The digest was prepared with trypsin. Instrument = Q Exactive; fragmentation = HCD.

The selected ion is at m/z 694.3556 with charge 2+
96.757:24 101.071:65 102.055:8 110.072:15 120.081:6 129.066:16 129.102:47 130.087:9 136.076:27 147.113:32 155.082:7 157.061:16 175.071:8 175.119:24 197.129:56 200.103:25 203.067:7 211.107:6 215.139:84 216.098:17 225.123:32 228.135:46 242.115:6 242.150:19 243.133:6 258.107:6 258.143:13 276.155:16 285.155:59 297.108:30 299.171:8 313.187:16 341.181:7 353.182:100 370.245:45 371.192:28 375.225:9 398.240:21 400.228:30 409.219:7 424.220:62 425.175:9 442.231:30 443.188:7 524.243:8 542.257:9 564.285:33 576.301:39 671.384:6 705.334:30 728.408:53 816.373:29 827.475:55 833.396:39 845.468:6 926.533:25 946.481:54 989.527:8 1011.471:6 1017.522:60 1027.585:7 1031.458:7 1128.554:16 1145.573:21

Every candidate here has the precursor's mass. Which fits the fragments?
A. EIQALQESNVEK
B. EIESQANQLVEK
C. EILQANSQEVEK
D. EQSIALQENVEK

Option: A; peptide: EIQALQESNVEK.

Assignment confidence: almost certain
Assigned peaks: 101.071 is imm(Q); 102.055 is a(1)+; 129.102 is y(1)-H2O+; 130.087 is y(1)-NH3+; 147.113 is y(1)+; 200.103 is internal QA; 215.139 is a(2)+; 225.123 is b(2)-H2O+; 242.150 is internal IQ; 243.133 is b(2)+; 258.107 is internal QE; 258.143 is y(2)-H2O+; 276.155 is y(2)+; 313.187 is internal IQA; 353.182 is b(3)-H2O+; 371.192 is b(3)+; 375.225 is y(3)+; 424.220 is b(4)-H2O+; 442.231 is b(4)+; 564.285 is y(10)-H2O++; 576.301 is y(5)+; 705.334 is y(6)+; 816.373 is y(7)-NH3+; 833.396 is y(7)+; 946.481 is y(8)+; 1017.522 is y(9)+; 1128.554 is y(10)-NH3+; 1145.573 is y(10)+
Further peaks fit a co-eluting peptide: GSNTTVVGGTLPQR, charge 2, m/z 693.87; its peaks: 175.119 is y(1)+; 400.228 is y(3)+; 671.384 is y(6)+; 728.408 is y(7)+; 827.475 is y(8)+; 1027.585 is y(10)+